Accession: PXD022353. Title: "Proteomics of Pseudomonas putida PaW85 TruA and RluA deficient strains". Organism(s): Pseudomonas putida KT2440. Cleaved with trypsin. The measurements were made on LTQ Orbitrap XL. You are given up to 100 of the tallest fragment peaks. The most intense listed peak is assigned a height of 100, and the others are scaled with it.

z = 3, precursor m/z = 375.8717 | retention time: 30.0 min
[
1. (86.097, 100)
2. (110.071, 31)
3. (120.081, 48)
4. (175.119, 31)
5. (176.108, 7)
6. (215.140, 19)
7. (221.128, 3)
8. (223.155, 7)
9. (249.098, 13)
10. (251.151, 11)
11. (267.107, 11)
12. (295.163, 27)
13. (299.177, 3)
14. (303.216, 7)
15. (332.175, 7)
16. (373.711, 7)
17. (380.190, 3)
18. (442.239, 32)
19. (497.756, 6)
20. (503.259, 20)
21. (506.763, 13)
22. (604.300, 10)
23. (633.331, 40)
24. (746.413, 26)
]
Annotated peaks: [(86.10, "imm L/I"), (110.07, "imm H"), (175.12, "y(1)"), (215.14, "a(2)"), (223.16, "HL-CO internal"), (249.10, "EH-H2O internal"), (251.15, "HL internal"), (267.11, "EH internal"), (295.16, "y(8)+++"), (303.22, "y(2)"), (373.71, "y(7)++"), (380.19, "b(3)"), (442.24, "y(8)++"), (497.76, "y(9)-H2O++"), (506.76, "y(9)++"), (633.33, "y(6)"), (746.41, "y(7)")]
Proposed peptide: IEHLSGGEKR
Certainty: secure, 99%
PTMs: none | Chemical formula: C47H80N16O16 | Theoretical neutral mass: 1124.5938 Da | Share of listed intensity explained: 80% | Backbone bonds with an ion: 6 of 9 | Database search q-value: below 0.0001 | Protein: Energy-dependent translational throttle protein EttA (ettA, Q88Q24) | Protein positions: 160-169 | Order not fixed by the main ion series: S5-E8